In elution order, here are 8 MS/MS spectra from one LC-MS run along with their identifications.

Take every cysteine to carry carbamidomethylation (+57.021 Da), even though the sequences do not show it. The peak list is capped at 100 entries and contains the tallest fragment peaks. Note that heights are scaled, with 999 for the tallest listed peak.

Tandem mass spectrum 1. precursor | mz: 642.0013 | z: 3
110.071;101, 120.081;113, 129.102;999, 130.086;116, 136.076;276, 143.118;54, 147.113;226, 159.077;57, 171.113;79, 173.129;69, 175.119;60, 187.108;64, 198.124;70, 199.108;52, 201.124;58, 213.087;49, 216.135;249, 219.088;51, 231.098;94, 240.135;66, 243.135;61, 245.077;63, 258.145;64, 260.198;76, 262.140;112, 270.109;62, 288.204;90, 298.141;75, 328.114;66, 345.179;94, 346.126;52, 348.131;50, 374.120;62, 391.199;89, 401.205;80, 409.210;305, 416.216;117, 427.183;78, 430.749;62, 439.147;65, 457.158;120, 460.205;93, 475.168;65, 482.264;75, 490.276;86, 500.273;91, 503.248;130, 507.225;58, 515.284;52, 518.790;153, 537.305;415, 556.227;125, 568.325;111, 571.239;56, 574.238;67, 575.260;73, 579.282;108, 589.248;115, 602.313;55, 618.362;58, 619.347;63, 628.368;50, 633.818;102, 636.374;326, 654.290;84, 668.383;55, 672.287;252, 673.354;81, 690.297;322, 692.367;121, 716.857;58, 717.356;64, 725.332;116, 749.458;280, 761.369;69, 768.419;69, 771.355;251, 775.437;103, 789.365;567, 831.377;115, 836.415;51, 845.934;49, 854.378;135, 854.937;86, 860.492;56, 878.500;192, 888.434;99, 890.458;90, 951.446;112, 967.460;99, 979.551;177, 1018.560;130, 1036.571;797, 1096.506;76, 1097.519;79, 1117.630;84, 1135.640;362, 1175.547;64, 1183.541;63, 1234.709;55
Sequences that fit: {"SKEDETVVGTELVKFDK": "99%"}
Peak assignments:
| m/z | ion |
|---|---|
| 120.081 | immonium F |
| 129.102 | y1-H2O |
| 130.086 | y1-NH3 |
| 147.113 | y1 |
| 159.077 | int GT |
| 173.129 | int TV-CO |
| 198.124 | b2-H2O |
| 199.108 | b2-NH3 |
| 201.124 | int TV |
| 213.087 | int ET-H2O |
| 216.135 | b2 |
| 231.098 | int ET |
| 240.135 | int KE-H2O |
| 243.135 | int EL |
| 245.077 | int ED |
| 258.145 | int KE |
| 262.140 | y2 |
| 328.114 | int DET-H2O |
| 345.179 | b3 |
| 346.126 | int DET |
| 374.120 | int EDE |
| 391.199 | y3-H2O |
| 401.205 | int GTEL |
| 409.210 | y3 |
| 430.749 | y7-H2O++ |
| 460.205 | b4 |
| 475.168 | int EDET |
| 490.276 | y8++ |
| 518.790 | y9++ |
| 537.305 | y4 |
| 568.325 | y10++ |
| 571.239 | b5-H2O |
| 589.248 | b5 |
| 618.362 | y5-H2O |
| 619.347 | y5-NH3 |
| 636.374 | y5 |
| 668.383 | y12++ |
| 672.287 | b6-H2O |
| 690.297 | b6 |
| 749.458 | y6 |
| 761.369 | a7 |
| 771.355 | b7-H2O |
| 789.365 | b7 |
| 845.934 | y15-H2O++ |
| 854.937 | y15++ |
| 860.492 | y7-H2O |
| 878.500 | y7 |
| 888.434 | b8 |
| 979.551 | y8 |
| 1018.560 | y9-H2O |
| 1036.571 | y9 |
| 1117.630 | y10-H2O |
| 1135.640 | y10 |
| 1175.547 | b11 |
| 1234.709 | y11 |
Likely co-fragmented peptide: VSELEAFCAEK, charge 2, m/z 641.80; its peaks: b2 187.108, y4 507.225, y5 654.290, y6 725.332, y7 854.378, y8 967.460, y9 1096.506, y10 1183.541

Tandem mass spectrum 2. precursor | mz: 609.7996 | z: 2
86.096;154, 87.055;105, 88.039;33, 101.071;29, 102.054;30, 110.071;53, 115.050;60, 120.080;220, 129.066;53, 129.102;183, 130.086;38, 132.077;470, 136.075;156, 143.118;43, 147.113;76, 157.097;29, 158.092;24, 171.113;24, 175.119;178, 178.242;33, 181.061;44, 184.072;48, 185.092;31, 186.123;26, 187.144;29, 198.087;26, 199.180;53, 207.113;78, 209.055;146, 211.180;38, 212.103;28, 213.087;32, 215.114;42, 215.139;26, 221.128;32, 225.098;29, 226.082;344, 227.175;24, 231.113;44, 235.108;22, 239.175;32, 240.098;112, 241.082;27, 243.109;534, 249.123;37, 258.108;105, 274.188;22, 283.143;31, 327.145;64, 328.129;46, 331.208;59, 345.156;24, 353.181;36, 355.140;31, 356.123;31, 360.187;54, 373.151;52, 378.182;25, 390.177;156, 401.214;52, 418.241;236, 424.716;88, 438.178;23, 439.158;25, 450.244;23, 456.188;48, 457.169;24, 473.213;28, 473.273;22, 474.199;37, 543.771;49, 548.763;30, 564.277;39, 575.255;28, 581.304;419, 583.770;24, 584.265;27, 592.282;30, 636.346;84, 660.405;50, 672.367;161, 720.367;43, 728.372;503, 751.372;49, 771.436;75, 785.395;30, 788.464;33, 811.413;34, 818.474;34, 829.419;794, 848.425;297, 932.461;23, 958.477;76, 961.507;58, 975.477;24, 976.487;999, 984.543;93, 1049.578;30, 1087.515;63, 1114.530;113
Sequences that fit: {"NQFTFYSGVR": "99%"}
Peak assignments:
| m/z | ion |
|---|---|
| 87.055 | a1 |
| 101.071 | immonium Q |
| 120.080 | immonium F |
| 129.102 | int GV-CO |
| 136.075 | immonium Y |
| 157.097 | int GV |
| 158.092 | y1-NH3 |
| 175.119 | y1 |
| 215.114 | a2 |
| 221.128 | int FT-CO |
| 225.098 | b2-H2O |
| 226.082 | b2-NH3 |
| 231.113 | int FT-H2O |
| 243.109 | b2 |
| 249.123 | int FT |
| 274.188 | y2 |
| 331.208 | y3 |
| 373.151 | b3-NH3 |
| 390.177 | b3 |
| 401.214 | y4-NH3 |
| 418.241 | y4 |
| 473.213 | b4-H2O |
| 474.199 | b4-NH3 |
| 543.771 | y9-H2O++ |
| 564.277 | y5-NH3 |
| 581.304 | y5 |
| 728.372 | y6 |
| 811.413 | y7-H2O |
| 829.419 | y7 |
| 958.477 | y8-H2O |
| 976.487 | y8 |
| 1087.515 | y9-NH3 |

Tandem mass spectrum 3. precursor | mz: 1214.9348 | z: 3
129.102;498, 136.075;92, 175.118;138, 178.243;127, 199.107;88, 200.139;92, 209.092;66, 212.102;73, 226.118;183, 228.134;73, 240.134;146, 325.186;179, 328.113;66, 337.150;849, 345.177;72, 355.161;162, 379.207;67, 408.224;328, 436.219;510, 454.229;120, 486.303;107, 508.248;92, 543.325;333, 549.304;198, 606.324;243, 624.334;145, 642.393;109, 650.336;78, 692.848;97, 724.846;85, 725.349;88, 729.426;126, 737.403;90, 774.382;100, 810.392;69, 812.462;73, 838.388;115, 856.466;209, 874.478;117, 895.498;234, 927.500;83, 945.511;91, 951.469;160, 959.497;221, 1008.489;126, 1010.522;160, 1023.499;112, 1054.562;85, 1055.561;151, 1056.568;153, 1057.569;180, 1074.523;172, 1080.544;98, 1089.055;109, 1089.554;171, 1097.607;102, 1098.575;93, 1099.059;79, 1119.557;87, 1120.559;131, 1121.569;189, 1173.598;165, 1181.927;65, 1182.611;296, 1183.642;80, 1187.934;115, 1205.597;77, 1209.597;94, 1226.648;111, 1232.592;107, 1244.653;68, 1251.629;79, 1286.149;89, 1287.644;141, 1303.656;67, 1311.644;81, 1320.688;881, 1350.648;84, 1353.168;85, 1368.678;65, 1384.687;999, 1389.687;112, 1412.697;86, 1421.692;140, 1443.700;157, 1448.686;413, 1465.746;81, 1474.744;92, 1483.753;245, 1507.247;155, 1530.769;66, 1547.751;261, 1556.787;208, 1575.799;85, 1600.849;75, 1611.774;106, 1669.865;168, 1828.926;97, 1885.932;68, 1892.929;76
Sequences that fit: {"EPQVLGIHAGLECGLISEKYPNVDM[+15.9949]M[+15.9949]SVGPTLR": "90%"}
Peak assignments:
| m/z | ion |
|---|---|
| 136.075 | immonium Y |
| 175.118 | y1 |
| 199.107 | a2 |
| 209.092 | b2-H2O |
| 325.186 | int PQV |
| 337.150 | b3-H2O |
| 345.177 | int SEK |
| 355.161 | b3 |
| 379.207 | int GIHA |
| 436.219 | b4-H2O |
| 454.229 | b4 |
| 486.303 | y4 |
| 543.325 | y5 |
| 549.304 | b5-H2O |
| 606.324 | b6-H2O |
| 624.334 | b6 |
| 642.393 | y6 |
| 692.848 | y13-CH4SO++ |
| 724.846 | y13++ |
| 725.349 | y13++ M+1 |
| 729.426 | y7 |
| 812.462 | y8-CH4SO |
| 856.466 | b8-H2O |
| 874.478 | b8 |
| 927.500 | b9-H2O |
| 945.511 | b9 |
| 959.497 | y9-CH4SO |
| 1023.499 | y9 |
| 1074.523 | y10-CH4SO |
| 1089.055 | b20-H2O++ |
| 1089.554 | b20-NH3++ |
| 1097.607 | b11-H2O |
| 1173.598 | y11-CH4SO |
| 1226.648 | b12-H2O |
| 1244.653 | b12 |
| 1287.644 | y12-CH4SO |
| 1384.687 | y13-CH4SO |
| 1443.700 | b14-H2O |
| 1448.686 | y13 |
| 1547.751 | y14-CH4SO |
| 1556.787 | b15-H2O |
| 1669.865 | b16-H2O |
| 1885.932 | b18-H2O |

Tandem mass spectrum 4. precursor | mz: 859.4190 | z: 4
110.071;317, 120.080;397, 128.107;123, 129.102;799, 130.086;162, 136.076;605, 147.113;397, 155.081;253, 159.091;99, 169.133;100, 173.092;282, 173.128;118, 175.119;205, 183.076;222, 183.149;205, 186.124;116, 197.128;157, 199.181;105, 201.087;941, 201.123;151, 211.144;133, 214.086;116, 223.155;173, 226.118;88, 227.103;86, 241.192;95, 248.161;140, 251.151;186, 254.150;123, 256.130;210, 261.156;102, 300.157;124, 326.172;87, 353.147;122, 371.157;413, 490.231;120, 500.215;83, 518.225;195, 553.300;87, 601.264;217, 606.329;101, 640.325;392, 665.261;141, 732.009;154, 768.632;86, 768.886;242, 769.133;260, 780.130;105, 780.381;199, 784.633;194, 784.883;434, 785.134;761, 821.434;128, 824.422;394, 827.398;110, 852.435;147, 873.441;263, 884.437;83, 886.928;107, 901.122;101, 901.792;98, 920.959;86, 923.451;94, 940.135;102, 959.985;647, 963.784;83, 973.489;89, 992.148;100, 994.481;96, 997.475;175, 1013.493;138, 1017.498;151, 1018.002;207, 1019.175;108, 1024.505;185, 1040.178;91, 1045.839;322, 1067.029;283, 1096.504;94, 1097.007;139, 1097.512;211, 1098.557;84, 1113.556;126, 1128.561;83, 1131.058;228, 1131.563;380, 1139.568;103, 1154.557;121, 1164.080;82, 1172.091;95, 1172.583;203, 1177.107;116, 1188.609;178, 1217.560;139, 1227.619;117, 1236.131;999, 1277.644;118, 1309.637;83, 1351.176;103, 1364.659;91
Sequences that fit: {"EAVPGTDFM[+15.9949]PLQVDYREQYAAAGRFPGGFTK": "90%"}
Peak assignments:
| m/z | ion |
|---|---|
| 120.080 | immonium F |
| 129.102 | y1-H2O |
| 130.086 | y1-NH3 |
| 136.076 | immonium Y |
| 147.113 | y1 |
| 173.092 | a2 |
| 183.076 | b2-H2O |
| 201.087 | b2 |
| 248.161 | y2 |
| 254.150 | int VPG |
| 256.130 | int PGT |
| 300.157 | b3 |
| 371.157 | int PGTD |
| 518.225 | int PGTDF |
| 553.300 | int PLQVD |
| 606.329 | y6 |
| 640.325 | y17+++ |
| 665.261 | int PGTDFM[+15.9949] |
| 784.633 | y28++++ |
| 784.883 | y28++++ M+1 |
| 785.134 | y28++++ M+2 |
| 824.422 | y22+++ |
| 873.441 | y23+++ |
| 959.985 | y17++ |
| 994.481 | y26+++ |
| 1013.493 | y27+++ |
| 1017.498 | y18++ |
| 1018.002 | y18++ M+1 |
| 1045.839 | y28+++ |
| 1067.029 | y19++ |
| 1131.058 | y20++ |
| 1131.563 | y20++ M+1 |
| 1227.619 | y22-NH3++ |
| 1236.131 | y22++ |
| 1277.644 | y23-CH4SO++ |
| 1309.637 | y23++ |

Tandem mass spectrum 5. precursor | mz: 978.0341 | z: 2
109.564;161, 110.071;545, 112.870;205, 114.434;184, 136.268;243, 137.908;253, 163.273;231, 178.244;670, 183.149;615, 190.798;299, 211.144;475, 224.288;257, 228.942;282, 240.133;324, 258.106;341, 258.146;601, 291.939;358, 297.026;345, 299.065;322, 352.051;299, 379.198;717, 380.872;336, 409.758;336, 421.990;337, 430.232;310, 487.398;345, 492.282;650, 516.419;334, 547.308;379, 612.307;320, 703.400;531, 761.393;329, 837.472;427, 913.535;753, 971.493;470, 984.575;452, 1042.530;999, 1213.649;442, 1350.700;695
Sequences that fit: {"[-17.0265]-QAVPLLHNDAPIVGTGLEK": "99%"}
Peak assignments:
| m/z | ion |
|---|---|
| 110.071 | immonium H |
| 183.149 | int PL-CO |
| 211.144 | int PL |
| 258.146 | y2-H2O |
| 379.198 | b4 |
| 492.282 | b5 |
| 547.308 | y5 |
| 703.400 | y7 |
| 837.472 | y16++ |
| 913.535 | y9 |
| 971.493 | b9 |
| 984.575 | y10 |
| 1042.530 | b10 |
| 1213.649 | y12 |
| 1350.700 | y13 |

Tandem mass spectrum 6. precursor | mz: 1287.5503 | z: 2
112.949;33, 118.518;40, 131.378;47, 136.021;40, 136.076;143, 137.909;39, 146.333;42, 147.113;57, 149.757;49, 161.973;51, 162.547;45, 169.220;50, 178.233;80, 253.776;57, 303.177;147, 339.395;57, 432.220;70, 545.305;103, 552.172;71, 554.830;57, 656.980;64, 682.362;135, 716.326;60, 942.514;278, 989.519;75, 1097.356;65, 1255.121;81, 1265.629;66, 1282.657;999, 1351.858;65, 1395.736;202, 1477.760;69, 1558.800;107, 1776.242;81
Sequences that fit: {"DYMMMDNDYLPQDFLHLEQR": "90%"}
Peak assignments:
| m/z | ion |
|---|---|
| 136.076 | immonium Y |
| 303.177 | y2 |
| 432.220 | y3 |
| 545.305 | y4 |
| 682.362 | y5 |
| 942.514 | y7 |
| 1265.629 | y10-NH3 |
| 1282.657 | y10 |
| 1395.736 | y11 |
| 1558.800 | y12 |

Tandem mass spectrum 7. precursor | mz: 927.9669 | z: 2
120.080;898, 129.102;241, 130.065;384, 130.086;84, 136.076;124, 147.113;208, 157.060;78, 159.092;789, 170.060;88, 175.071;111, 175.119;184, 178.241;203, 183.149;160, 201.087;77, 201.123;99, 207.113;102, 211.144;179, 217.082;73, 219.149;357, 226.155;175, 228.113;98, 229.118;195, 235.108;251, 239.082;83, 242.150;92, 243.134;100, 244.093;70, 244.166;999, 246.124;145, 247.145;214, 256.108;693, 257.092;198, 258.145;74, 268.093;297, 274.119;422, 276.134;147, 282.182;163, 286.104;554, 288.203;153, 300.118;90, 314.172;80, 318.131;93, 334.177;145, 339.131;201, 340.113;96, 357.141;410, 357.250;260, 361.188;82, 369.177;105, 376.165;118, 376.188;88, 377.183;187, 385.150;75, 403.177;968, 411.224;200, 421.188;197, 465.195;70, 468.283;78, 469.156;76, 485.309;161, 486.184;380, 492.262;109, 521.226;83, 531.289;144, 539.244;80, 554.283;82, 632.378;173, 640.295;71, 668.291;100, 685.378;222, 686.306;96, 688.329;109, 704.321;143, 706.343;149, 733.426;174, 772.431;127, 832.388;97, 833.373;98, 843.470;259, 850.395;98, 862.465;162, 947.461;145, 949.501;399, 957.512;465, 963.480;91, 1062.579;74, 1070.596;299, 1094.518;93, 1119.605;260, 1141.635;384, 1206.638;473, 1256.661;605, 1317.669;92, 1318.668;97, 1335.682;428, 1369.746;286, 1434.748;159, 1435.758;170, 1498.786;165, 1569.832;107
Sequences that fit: {"WSFVESGLSETFQLPK": "99%"}
Peak assignments:
| m/z | ion |
|---|---|
| 120.080 | immonium F |
| 129.102 | y1-H2O |
| 130.086 | y1-NH3 |
| 147.113 | y1 |
| 159.092 | immonium W |
| 226.155 | y2-H2O |
| 244.166 | y2 |
| 246.124 | a2 |
| 256.108 | b2-H2O |
| 258.145 | int SGL |
| 274.119 | b2 |
| 300.118 | int SET-H2O |
| 318.131 | int SET |
| 334.177 | int SFV |
| 357.250 | y3 |
| 376.188 | int FVE |
| 377.183 | int TFQ |
| 403.177 | b3-H2O |
| 421.188 | b3 |
| 468.283 | y4-NH3 |
| 485.309 | y4 |
| 632.378 | y5 |
| 733.426 | y6 |
| 862.465 | y7 |
| 949.501 | y8 |
| 1062.579 | y9 |
| 1119.605 | y10 |
| 1206.638 | y11 |
| 1317.669 | y12-H2O |
| 1318.668 | y12-H2O M+1 |
| 1335.682 | y12 |
| 1434.748 | y13 |
| 1435.758 | y13 M+1 |

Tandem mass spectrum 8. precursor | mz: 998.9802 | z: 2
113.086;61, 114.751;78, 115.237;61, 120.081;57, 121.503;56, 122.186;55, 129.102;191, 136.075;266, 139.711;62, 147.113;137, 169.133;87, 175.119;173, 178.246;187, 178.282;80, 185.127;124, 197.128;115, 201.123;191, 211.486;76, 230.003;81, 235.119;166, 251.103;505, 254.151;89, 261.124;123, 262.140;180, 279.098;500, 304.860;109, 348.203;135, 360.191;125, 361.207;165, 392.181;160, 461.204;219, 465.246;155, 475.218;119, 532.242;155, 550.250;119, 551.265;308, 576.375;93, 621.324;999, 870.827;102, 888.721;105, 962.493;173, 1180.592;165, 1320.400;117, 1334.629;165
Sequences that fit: {"DYLSAIDDAANNLPYVDK": "99%"}
Peak assignments:
| m/z | ion |
|---|---|
| 129.102 | y1-H2O |
| 136.075 | immonium Y |
| 147.113 | y1 |
| 185.127 | int AI |
| 201.123 | int LS |
| 251.103 | a2 |
| 261.124 | int PY |
| 262.140 | y2 |
| 279.098 | b2 |
| 360.191 | int PYV |
| 361.207 | y3 |
| 392.181 | b3 |
| 461.204 | b4-H2O |
| 475.218 | int PYVD |
| 532.242 | b5-H2O |
| 550.250 | b5 |
| 621.324 | y5 |
| 962.493 | y8 |
| 1334.629 | y12 |

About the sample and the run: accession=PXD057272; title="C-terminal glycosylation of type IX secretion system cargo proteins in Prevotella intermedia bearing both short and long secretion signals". The analysed material came from Prevotella intermedia ATCC 25611 = DSM 20706. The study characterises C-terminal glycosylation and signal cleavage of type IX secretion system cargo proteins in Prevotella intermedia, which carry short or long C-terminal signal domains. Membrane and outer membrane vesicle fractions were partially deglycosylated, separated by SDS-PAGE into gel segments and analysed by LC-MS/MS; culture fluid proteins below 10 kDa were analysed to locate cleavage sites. Conditions of this sample: strain: ATCC 25611; medium: brain-heart infusion and tryptic soy broth with hemin, vitamin K and cysteine; time: 24 h growth. Digested with trypsin. MS/MS acquired on Orbitrap Fusion Lumos.